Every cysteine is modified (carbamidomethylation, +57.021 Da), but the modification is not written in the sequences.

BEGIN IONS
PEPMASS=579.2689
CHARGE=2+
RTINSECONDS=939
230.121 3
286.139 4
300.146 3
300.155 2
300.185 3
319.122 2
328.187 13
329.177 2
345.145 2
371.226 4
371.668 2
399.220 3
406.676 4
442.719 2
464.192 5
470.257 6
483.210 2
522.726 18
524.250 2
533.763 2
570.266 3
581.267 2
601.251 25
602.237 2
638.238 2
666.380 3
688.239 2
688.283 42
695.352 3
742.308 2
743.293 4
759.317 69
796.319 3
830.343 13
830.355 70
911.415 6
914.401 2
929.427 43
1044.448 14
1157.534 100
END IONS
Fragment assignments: 286.139 int DVA; 328.187 b3; 371.226 a4; 399.220 b4; 406.676 y7-H2O++; 464.192 y3; 470.257 b5; 483.210 b9-H2O++; 522.726 y9++; 570.266 precursor-H2O++; 601.251 y4; 688.283 y5; 759.317 y6; 830.355 y7; 911.415 y8-H2O; 929.427 y8; 1044.448 y9; 1157.534 precursor
Leading candidate: LDVAASHCER
Confidence: 99%
PTMs: only the fixed ones | Chemical formula: C46H76N16O17S | Calculated monoisotopic mass: 1156.5295 Da | Bond coverage: 7 of 9 | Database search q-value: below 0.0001 | From protein: 7,8-dihydroneopterin aldolase (CCNA_00421, A0A0H3C4M3) | Protein's organism: Caulobacter vibrioides | Measured neutral mass: 1156.523 Da

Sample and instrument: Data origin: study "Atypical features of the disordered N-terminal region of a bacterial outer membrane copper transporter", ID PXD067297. The analysed material came from Caulobacter vibrioides NA1000. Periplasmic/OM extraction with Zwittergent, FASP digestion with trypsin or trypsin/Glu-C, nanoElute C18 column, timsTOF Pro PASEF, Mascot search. Experimental condition: strain: NA1000; medium: PYE. The peptides result from digestion with trypsin. Mass spectrometer: timsTOF Pro.